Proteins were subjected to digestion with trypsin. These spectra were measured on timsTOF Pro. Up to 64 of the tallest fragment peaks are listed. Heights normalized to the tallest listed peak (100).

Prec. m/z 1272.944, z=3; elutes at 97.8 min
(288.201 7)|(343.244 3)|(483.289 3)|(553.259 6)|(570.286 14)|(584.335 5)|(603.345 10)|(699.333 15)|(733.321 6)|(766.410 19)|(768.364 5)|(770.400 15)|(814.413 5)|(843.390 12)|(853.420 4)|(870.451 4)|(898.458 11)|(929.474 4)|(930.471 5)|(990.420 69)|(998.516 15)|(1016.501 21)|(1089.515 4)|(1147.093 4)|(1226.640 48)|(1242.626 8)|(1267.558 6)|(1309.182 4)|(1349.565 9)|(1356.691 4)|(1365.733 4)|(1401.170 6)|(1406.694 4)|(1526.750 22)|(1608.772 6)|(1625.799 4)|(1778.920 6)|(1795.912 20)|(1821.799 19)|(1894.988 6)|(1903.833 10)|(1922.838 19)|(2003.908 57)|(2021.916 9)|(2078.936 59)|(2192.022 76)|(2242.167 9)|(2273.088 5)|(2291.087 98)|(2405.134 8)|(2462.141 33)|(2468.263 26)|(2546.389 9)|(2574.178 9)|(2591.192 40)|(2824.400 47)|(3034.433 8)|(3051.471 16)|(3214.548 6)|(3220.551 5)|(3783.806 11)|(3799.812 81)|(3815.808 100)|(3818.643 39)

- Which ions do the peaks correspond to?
  288.201 = y2 +IR, 603.345 = y5 +DSI, 766.410 = y6 +Y, 929.474 = y7 +Y, 1016.501 = y8 +S, 1226.640 = y10 +PI, 1526.750 = y13 +NGE, 1625.799 = y14 +V, 1795.912 = y16 +GL, 898.458 = y16++, 1894.988 = y17 +V, 998.516 = y18++ +T, 2242.167 = y20 +FV, 2468.263 = y22 +PE, 699.333 = b6, 843.390 = b8 +SG, 990.420 = b9 +M(+15.99), 1349.565 = b12 +PDF, 1821.799 = b16, 1922.838 = b17 +T, 2021.916 = b18 +V, 2078.936 = b19 +G, 2192.022 = b20 +L, 2291.087 = b21 +V, 2405.134 = b22 +N, 2462.141 = b23 +G, 2591.192 = b24 +E, 1608.772 = y14-NH3, 2003.908 = b18-H2O, 2273.088 = b21-H2O, 2574.178 = b24-NH3, 733.321 = int PDFPEF

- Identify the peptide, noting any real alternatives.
  YVYTATSGM(+15.99)PDFPEFVTVGLVNGEPISYYDSIIR, probability 0.99

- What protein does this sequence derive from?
  Major histocompatibility complex class I-related gene protein isoform X1 (LOC106588402, A0A1S3PYN4, Salmo salar), residues 25 to 58 (shared; other genes: 1).

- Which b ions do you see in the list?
  b6, b8, b9, b12, b16, b17, b18, b19, b20, b21, b22, b23 and b24.

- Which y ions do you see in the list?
  y2, y5, y6, y7, y8, y10, y13, y14, y16, y17, y18, y20 and y22.